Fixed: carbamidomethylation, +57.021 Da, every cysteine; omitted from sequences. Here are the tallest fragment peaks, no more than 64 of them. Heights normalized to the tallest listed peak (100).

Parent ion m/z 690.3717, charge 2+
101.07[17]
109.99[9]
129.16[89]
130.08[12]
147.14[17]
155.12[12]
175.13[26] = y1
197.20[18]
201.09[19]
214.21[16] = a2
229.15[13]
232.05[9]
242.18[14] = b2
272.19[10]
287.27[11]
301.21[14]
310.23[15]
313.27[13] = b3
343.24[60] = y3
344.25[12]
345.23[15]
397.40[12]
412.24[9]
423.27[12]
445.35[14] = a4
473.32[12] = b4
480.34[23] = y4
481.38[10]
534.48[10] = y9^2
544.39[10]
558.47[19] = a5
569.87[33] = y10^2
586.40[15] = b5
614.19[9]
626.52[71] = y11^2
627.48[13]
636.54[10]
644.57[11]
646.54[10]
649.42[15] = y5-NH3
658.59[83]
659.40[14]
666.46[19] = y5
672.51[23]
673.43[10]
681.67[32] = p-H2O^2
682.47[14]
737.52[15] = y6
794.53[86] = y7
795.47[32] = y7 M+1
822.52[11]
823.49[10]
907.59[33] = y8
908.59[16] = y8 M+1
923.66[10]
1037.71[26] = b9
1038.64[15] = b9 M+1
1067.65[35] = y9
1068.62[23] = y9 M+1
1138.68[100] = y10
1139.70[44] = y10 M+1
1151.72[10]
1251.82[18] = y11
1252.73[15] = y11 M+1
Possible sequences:
  KIACIGAWHPAR: very high
Chemical formula: C62H98N20O14S; Monoisotopic mass: 1378.7292 Da; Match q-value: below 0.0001; Protein: Ribosomal protein RPL3 (RPL3, A0A125YQV2); Position in protein: 247-258; Organism: Toxoplasma gondii; Measured neutral mass: 1378.729 Da

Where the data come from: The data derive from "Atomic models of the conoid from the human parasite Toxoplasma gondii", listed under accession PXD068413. The sample comes from Toxoplasma gondii. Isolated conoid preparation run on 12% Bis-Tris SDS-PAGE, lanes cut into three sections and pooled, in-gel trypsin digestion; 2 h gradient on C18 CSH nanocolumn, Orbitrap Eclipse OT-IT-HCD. Proteolytic enzyme: trypsin. The instrument was Orbitrap Eclipse. Expect fragment mass errors of up to 0.5 m/z.